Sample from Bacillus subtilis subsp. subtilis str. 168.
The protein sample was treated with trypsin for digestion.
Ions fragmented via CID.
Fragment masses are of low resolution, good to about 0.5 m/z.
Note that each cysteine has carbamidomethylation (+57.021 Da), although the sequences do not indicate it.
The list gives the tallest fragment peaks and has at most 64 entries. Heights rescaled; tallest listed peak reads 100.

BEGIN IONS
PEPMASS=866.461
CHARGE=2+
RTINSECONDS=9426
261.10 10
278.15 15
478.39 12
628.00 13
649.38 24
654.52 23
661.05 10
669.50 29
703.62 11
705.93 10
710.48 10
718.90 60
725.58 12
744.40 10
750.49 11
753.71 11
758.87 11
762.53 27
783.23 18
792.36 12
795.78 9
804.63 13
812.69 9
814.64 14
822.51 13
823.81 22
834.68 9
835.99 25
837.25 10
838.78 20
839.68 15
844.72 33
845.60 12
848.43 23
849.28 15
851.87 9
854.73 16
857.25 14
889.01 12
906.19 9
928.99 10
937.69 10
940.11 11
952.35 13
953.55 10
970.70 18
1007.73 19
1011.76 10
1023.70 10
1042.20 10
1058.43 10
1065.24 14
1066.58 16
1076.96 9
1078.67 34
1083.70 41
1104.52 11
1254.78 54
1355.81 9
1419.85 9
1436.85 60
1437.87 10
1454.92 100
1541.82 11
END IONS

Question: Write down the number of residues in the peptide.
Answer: 15 residues in total.

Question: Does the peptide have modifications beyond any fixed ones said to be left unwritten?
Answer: Yep: carbamylation on K11.

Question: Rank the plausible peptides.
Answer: ALIQDIANMLK[+43.0058]TVQM
Reliability: good, 90%

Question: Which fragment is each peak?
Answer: [(278.15, "y2"), (478.39, "y4"), (649.38, "y5"), (762.53, "y6"), (1007.73, "y8"), (1078.67, "y9"), (654.52, "b6"), (725.58, "b7"), (970.70, "b9"), (1083.70, "b10"), (1254.78, "b11"), (628.00, "b11(2+)"), (1355.81, "b12"), (1454.92, "b13"), (822.51, "b8-17"), (1066.58, "b10-17"), (1436.85, "b13-18")]

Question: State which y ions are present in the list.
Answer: y2, y4, y5, y6, y8 and y9.

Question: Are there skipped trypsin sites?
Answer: No, none.

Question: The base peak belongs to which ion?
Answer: m/z 1454.92 = b13; the first 13 residues (ALIQDIANMLKTV), charge 1+.

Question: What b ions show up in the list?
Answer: b6, b7, b9, b10, b11, b12 and b13.